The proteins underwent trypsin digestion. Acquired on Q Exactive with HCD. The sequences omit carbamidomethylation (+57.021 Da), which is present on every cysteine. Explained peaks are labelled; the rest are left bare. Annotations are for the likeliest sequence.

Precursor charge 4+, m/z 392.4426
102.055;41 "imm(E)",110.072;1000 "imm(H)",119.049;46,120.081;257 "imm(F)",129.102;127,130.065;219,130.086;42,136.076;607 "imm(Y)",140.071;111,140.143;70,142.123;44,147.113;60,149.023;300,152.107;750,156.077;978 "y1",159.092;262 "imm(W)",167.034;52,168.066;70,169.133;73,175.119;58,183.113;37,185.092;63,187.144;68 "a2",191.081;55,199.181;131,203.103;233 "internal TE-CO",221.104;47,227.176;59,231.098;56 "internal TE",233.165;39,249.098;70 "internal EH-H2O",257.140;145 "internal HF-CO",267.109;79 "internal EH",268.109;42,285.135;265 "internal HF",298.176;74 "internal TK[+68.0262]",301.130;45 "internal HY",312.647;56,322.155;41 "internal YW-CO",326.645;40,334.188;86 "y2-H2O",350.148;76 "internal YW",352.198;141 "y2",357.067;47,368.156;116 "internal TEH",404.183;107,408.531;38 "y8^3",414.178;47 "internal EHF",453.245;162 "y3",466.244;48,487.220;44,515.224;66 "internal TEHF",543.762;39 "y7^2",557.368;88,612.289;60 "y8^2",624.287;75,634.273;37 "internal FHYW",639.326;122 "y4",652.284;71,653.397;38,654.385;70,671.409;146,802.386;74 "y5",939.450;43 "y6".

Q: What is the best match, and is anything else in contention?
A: LTEHFHYWTK[+68.0262]H - 0.90

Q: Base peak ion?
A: The peak at m/z 110.072 belongs to imm(H), i.e. the immonium ion of histidine.

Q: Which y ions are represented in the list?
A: y1, y2, y3, y4, y5, y6, y7 and y8.

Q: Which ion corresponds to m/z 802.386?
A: mz=802.386; ion=y5; description=the last 5 residues (YWTKH), charge 1+